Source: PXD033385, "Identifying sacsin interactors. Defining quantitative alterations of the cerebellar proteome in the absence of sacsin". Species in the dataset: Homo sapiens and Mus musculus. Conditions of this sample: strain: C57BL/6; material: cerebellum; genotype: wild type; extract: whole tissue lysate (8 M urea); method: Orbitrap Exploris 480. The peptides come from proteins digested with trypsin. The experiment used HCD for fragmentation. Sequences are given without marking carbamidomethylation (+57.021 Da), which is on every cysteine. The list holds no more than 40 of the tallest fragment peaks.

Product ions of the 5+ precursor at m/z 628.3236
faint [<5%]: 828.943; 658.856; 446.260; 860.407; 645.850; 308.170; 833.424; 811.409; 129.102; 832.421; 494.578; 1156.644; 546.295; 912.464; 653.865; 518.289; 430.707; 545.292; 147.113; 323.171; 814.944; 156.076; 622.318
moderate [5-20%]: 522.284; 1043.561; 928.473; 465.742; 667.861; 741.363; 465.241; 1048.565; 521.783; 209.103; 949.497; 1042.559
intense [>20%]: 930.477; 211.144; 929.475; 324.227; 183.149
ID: GRRPTTPAPTPTTPPQPPDPSKPPPGPMQH (prob. 60%)
Precursor neutral mass: 3136.582 Da
Peak annotations: b13++ = 667.86 | y14++ = 741.36 | b16++ = 828.94 | b13-H2O++ = 658.86 | y8 = 860.41 | y14+++ = 494.58 | b10++ = 518.29 | y8++ = 430.71 | y1 = 156.08
Probable co-eluting peptide: AHVFQIDPTTK (2+), giving y1 = 147.11 | b2 = 209.10 | b3 = 308.17 | y4 = 446.26 | b7 = 811.41 | y8 = 949.50 | y9 = 1048.57